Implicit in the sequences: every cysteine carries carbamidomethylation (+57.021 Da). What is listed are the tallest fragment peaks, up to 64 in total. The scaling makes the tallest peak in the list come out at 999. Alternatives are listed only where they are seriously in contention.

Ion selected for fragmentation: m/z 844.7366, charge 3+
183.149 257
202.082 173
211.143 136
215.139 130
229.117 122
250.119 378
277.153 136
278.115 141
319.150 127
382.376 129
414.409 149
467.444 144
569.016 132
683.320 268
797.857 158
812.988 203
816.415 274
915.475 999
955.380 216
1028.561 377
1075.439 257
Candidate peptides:
* FPQFYYNDESNVLVEYYTIK | 0.90
Mods: none | Calculated monoisotopic mass: 2531.1897 Da | Precursor error: -0.7 ppm | Share of listed intensity explained: 53% | Cleavages seen: 5 of 19 | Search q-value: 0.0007 | Protein: Carboxypeptidase regulatory-like domain-containing protein (SAMN05444388_104406, A0A1M5N398) | Measured neutral mass: 2531.188 Da
Fragment annotation: {"y(7)": 915.475, "y(8)": 1028.561, "y(6)": 816.415, "b(5)": 683.320, "b(8)": 1075.439, "int. SN": 202.082, "int. TI": 215.139, "int. VE": 229.117}

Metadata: Sample from Flavobacterium johnsoniae. The sample: strain: CJ1827 (streptomycin-resistant derivative of ATCC 17061); material: cell lysate; medium: Casitone Yeast Extract (CYE); extract: anti-GFP co-immunoprecipitation after DSSO cross-linking. The enzyme used for digestion was trypsin. MS instrument: Q Exactive Plus. The software merged each recognised isotope cluster into one peak at charge 1.